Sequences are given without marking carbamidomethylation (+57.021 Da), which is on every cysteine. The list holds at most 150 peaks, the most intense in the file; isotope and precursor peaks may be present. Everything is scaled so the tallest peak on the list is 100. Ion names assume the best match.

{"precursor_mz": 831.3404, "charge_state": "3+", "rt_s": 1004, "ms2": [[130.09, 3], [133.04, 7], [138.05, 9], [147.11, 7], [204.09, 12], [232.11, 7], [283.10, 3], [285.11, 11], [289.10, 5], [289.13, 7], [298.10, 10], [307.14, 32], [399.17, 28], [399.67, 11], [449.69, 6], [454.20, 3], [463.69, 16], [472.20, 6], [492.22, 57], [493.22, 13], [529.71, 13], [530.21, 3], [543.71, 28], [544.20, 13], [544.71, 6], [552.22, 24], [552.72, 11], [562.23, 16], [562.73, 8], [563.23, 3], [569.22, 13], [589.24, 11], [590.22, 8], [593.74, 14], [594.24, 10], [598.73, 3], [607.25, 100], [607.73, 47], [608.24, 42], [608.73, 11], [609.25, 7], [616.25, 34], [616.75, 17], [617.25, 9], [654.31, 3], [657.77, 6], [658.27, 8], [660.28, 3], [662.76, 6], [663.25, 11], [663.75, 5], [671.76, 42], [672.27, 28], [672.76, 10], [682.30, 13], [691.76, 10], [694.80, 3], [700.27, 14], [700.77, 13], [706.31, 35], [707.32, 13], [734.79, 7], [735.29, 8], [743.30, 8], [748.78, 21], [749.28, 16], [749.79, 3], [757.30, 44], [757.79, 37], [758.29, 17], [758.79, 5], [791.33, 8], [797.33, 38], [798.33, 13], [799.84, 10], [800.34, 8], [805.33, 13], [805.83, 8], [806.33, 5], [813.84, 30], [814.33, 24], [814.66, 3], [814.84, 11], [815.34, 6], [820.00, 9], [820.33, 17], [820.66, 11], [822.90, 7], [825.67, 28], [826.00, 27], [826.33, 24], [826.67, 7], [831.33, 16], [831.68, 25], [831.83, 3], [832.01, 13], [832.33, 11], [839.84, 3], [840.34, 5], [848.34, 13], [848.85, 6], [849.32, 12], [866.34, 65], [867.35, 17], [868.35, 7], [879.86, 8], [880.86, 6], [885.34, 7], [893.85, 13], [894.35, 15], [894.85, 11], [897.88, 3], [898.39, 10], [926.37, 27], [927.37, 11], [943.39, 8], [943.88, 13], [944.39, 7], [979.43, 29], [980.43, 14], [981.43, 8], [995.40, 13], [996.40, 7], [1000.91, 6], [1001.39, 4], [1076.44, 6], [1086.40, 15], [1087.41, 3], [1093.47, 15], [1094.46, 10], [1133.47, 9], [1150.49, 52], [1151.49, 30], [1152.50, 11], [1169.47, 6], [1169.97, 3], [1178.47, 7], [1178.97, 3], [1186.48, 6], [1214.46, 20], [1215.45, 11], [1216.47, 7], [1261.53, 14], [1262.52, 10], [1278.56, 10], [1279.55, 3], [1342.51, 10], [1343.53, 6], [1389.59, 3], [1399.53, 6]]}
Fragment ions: 130.09 = y1-NH3; 133.04 = immonium C(cam); 147.11 = y1; 285.11 = b4^2; 289.10 = internal CQ; 289.13 = y2-H2O; 298.10 = b2; 307.14 = y2; 399.17 = b6^2; 399.67 = b6^2 M+1; 454.20 = b3; 463.69 = b7^2; 492.22 = y4; 493.22 = y4 M+1; 543.71 = b8^2; 544.20 = b8^2 M+1; 544.71 = b8^2 M+2; 569.22 = b4; 590.22 = y5-NH3; 598.73 = b9-H2O^2; 607.25 = y5; 607.73 = b9^2; 654.31 = a5; 662.76 = b10-H2O^2; 663.25 = b10-NH3^2; 663.75 = b10-NH3^2 M+1; 671.76 = b10^2; 672.27 = b10^2 M+1; 672.76 = b10^2 M+2; 682.30 = b5; 691.76 = b11-NH3^2; 700.27 = b11^2; 700.77 = b11^2 M+1; 706.31 = y6; 707.32 = y6 M+1; 748.78 = b12-NH3^2; 749.28 = b12-NH3^2 M+1; 749.79 = b12-NH3^2 M+2; 757.30 = b12^2; 757.79 = b12^2 M+1; 758.29 = b12^2 M+2; 758.79 = b12^2 M+3; 797.33 = b6; 798.33 = b6 M+1; 805.33 = b13-NH3^2; 805.83 = b13-NH3^2 M+1; 806.33 = b13-NH3^2 M+2; 813.84 = b13^2; 814.33 = b13^2 M+1; 814.84 = b13^2 M+2; 815.34 = b13^2 M+3; 825.67 = precursor-NH3^3; 826.00 = precursor-NH3^3 M+1; 826.33 = precursor-NH3^3 M+2; 826.67 = precursor-NH3^3 M+3; 848.34 = y14^2; 849.32 = y7-NH3; 866.34 = y7; 867.35 = y7 M+1; 868.35 = y7 M+2; 885.34 = b14-NH3^2; 893.85 = b14^2; 894.35 = b14^2 M+1; 894.85 = b14^2 M+2; 926.37 = b7; 943.39 = b15^2; 943.88 = b15^2 M+1; 944.39 = b15^2 M+2; 979.43 = y8; 980.43 = y8 M+1; 981.43 = y8 M+2; 1000.91 = b16^2; 1076.44 = y9-NH3; 1086.40 = b8; 1087.41 = b8 M+1; 1093.47 = y9; 1094.46 = y9 M+1; 1133.47 = y10-NH3; 1150.49 = y10; 1151.49 = y10 M+1; 1152.50 = y10 M+2; 1169.47 = y19-NH3^2; 1169.97 = y19-NH3^2 M+1; 1214.46 = b9; 1215.45 = b9 M+1; 1261.53 = y11-NH3; 1278.56 = y11; 1279.55 = y11 M+1; 1342.51 = b10; 1389.59 = y12-NH3; 1399.53 = b11
Peptide call: HCRDIDECQQGNLCVN[Deamidated]GQCK
Estimated probability: 0.99
Other possibilities: none found
Modified residues: deamidation on N16; Formula: C95H154N34O37S4; Mass error: -4.1 ppm; Intensity explained: 73%; Bonds covered: 17 of 19; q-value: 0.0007; Protein match: Latent-transforming growth factor beta-binding protein 1 (LTBP1, Q14766); Taxon: Homo sapiens

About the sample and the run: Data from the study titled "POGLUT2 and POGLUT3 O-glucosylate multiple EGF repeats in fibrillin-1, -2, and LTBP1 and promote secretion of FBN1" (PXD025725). Sample species: Homo sapiens. Sample details: strain: HEK293T; material: recombinant protein purified from conditioned medium; genotype: wild type; protein: LTBP1. The protease used was trypsin. Setup: Q Exactive, HCD.